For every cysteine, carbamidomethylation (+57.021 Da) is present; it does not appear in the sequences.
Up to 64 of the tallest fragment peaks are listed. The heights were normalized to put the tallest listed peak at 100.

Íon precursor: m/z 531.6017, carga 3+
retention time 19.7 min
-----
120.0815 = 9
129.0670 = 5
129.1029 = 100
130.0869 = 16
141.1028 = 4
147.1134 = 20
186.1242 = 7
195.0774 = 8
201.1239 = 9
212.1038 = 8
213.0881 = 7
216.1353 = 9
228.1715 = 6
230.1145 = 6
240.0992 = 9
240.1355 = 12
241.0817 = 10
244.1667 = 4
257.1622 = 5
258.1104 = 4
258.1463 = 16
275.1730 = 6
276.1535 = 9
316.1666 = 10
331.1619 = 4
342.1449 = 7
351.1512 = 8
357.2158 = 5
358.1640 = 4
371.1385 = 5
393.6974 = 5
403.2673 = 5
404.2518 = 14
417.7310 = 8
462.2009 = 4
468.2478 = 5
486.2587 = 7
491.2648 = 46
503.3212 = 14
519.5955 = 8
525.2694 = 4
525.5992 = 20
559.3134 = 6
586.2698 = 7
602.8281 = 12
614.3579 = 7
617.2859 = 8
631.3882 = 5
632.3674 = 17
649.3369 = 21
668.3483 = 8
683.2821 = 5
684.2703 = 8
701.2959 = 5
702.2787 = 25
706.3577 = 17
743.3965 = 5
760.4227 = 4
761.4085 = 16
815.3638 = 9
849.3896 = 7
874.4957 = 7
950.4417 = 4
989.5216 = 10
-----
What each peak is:
m/z 147.1134: y1
m/z 276.1535: y2
m/z 404.2518: y3
m/z 503.3212: y4
m/z 632.3674: y5
m/z 761.4085: y6
m/z 874.4957: y7
m/z 989.5216: y8
m/z 559.3134: y9^2
m/z 602.8281: y10^2
m/z 668.3483: y11^2
m/z 258.1104: b2
m/z 129.1029: y1-H2O
m/z 130.0869: y1-NH3
m/z 258.1463: y2-H2O
m/z 614.3579: y5-H2O
m/z 743.3965: y6-H2O
m/z 486.2587: y8-H2O^2
m/z 240.0992: b2-H2O
m/z 241.0817: b2-NH3
m/z 371.1385: b3-H2O
m/z 586.2698: b5-H2O
m/z 701.2959: b6-H2O
m/z 702.2787: b6-NH3
m/z 351.1512: b6-H2O^2
m/z 815.3638: b7-NH3
m/z 230.1145: a2
m/z 525.5992: p-H2O^3
m/z 216.1353: int(SK)
m/z 228.1715: int(VK)
m/z 331.1619: int(SKD)
m/z 357.2158: int(KDL)
m/z 358.1640: int(DLE)
m/z 462.2009: int(MSKD)
Match: QEMSKDLEEVKQ(+0.98)K, probability 0.65

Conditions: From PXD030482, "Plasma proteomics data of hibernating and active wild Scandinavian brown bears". This one is from Ursus arctos arctos. Conditions of this sample: material: blood plasma (EDTA); extract: 50K MWCO filter permeate. Proteolytic enzyme: trypsin. Fragment spectra were generated by HCD and measured on Q Exactive HF.